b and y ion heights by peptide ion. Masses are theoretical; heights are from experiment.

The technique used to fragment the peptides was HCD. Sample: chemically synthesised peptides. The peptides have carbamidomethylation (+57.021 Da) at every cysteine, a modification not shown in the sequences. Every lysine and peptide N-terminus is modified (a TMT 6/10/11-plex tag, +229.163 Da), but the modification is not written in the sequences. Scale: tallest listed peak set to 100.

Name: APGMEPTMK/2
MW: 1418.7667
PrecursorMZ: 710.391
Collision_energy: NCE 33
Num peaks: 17
301.207 87 b1
353.212 2 y4++
376.276 26 y1
398.260 2 b2
455.282 2 b3
507.316 10 y2
560.291 26 y8++
586.322 9 b4
608.364 6 y3
705.417 75 y4
715.365 27 b5
834.459 12 y5
913.465 3 b7
965.500 6 y6
1022.521 10 y7
1044.506 8 b8
1119.574 100 y8

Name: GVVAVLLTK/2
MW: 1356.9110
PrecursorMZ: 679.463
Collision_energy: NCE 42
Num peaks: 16
287.192 59 b1
376.276 48 y1
386.260 91 b2
477.323 50 y2
485.328 67 b3
556.366 100 b4
590.407 32 y3
655.434 63 b5
703.492 27 y4
768.518 38 b6
802.560 11 y5
873.597 13 y6
881.602 10 b7
972.665 7 y7
982.650 3 b8
1071.734 1 y8

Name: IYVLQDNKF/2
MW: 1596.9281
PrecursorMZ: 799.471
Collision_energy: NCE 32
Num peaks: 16
343.254 87 b1
506.318 80 b2
523.344 16 y2
605.386 78 b3
628.348 1 y8++
637.387 100 y3
716.932 43 b8++
718.470 50 b4
752.414 40 y4
846.529 26 b5
880.473 47 y5
961.556 64 b6
993.557 74 y6
1075.599 11 b7
1092.625 46 y7
1255.688 83 y8

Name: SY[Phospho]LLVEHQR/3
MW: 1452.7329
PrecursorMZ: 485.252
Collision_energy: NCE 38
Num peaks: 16
175.119 25 y1
220.622 22 y3++
285.143 4 y4++
303.178 23 y2
317.202 12 b1
334.677 9 y5++
391.219 1 y6++
440.236 54 y3
560.232 61 b2
569.279 75 y4
668.347 47 y5
673.316 100 b3
781.432 9 y6
786.400 50 b4
885.468 6 b5
1014.511 3 b6

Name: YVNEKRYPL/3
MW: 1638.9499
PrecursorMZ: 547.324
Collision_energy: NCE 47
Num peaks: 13
132.102 2 y1
229.155 94 y2
392.218 7 y3
393.234 100 b1
453.292 8 y5++
492.302 45 b2
546.826 25 b5++
548.319 10 y4
574.835 4 y7++
606.345 39 b3
624.369 8 y8++
624.877 4 b6++
735.387 22 b4

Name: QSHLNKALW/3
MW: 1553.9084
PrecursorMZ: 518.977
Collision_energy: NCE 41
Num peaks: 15
205.097 9 y1
291.664 68 b3++
318.181 2 y2
348.206 22 b4++
358.229 38 b1
405.227 65 b5++
445.261 81 b2
582.320 100 b3
583.856 11 b6++
619.375 5 b7++
695.404 6 b4
746.476 8 y4
809.447 7 b5
860.519 13 y5
973.603 5 y6

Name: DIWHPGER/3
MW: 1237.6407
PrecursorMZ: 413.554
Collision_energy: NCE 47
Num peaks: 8
175.119 20 y1
229.622 2 y4++
304.162 2 y2
345.197 100 b1
361.183 13 y3
458.236 14 y4
458.281 11 b2
644.361 1 b3

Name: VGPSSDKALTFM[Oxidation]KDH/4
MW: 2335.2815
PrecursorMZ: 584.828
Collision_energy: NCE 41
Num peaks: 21
156.077 100 y1
271.104 25 y2
314.684 8 y3++
329.239 38 b1
386.260 63 b2
388.202 3 y4++
461.736 3 y5++
483.313 1 b3
512.260 2 y6++
522.302 2 y9+++
565.335 66 b7++
570.345 16 b4
600.853 81 b8++
628.362 17 y3
657.395 32 b9++
707.919 17 b10++
772.404 28 b6
775.397 2 y4
781.453 4 b11++
840.463 2 y10++
922.465 1 y5

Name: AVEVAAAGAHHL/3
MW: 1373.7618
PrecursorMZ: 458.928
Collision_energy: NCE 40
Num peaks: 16
239.132 1 y4++
267.643 4 y5++
269.161 36 y2
301.207 17 b1
303.161 4 y6++
400.276 29 b2
406.220 10 y3
477.257 2 y4
529.318 100 b3
534.278 10 y5
605.315 7 y6
628.387 40 b4
676.353 4 y7
699.424 16 b5
747.390 1 y8
770.461 2 b6

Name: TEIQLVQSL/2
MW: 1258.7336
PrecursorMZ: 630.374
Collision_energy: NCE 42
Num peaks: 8
132.102 12 y1
219.134 9 y2
331.218 4 b1
460.260 42 b2
573.345 45 b3
701.403 100 b4
814.487 36 b5
913.556 5 b6

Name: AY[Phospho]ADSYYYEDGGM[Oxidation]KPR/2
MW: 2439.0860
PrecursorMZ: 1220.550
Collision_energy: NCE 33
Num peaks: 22
175.119 5 y1
272.172 30 y2
301.207 27 b1
544.237 17 b2
615.274 10 b3
629.430 10 y3
730.301 100 b4
817.333 9 b5
855.903 8 y12++
890.508 61 y6
980.396 11 b6
1005.535 10 y7
1133.494 6 b15++
1134.578 6 y8
1143.460 25 b7
1297.641 9 y9
1306.523 8 b8
1435.566 9 b9
1460.704 5 y10
1550.593 52 b10
1623.767 3 y11
1710.799 14 y12